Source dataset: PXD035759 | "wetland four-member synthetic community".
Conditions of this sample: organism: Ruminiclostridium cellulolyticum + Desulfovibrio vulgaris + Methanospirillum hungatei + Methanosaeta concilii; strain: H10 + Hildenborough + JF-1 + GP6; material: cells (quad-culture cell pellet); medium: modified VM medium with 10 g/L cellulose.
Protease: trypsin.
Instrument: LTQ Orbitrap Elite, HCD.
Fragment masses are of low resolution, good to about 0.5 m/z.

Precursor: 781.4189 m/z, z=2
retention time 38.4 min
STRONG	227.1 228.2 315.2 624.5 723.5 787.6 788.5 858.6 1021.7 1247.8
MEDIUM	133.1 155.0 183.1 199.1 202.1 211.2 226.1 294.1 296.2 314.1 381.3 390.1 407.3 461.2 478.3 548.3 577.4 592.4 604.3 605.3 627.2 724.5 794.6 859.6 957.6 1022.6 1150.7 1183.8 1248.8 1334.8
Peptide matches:
1. INSPEYAPIVALM(+15.99)K | 0.99
Elemental formula: C71H116N16O21S
Cleavages seen: 10 of 13
Source protein: Elongation factor Tu (tuf, B8I5N8)
Residues: 186-199
Species: Ruminiclostridium cellulolyticum
Neutral mass: 1560.823 Da
Stretches of unproven order: I1-N2, P8-I9, M13-K14
Fragment assignments:
  787.6 y7
  624.5 y11 2+
  228.2 b2
  1021.7 y9
  1247.8 y11
  858.6 y8
  315.2 b3
  788.5 y7 M+1
  294.1 y2
  478.3 y4
  577.4 y5
  461.2 y4-NH3
  211.2 b2-NH3
  1150.7 y10
  1248.8 y11 M+1
  1022.6 y9 M+1
  1334.8 y12
  859.6 y8 M+1
  407.3 y3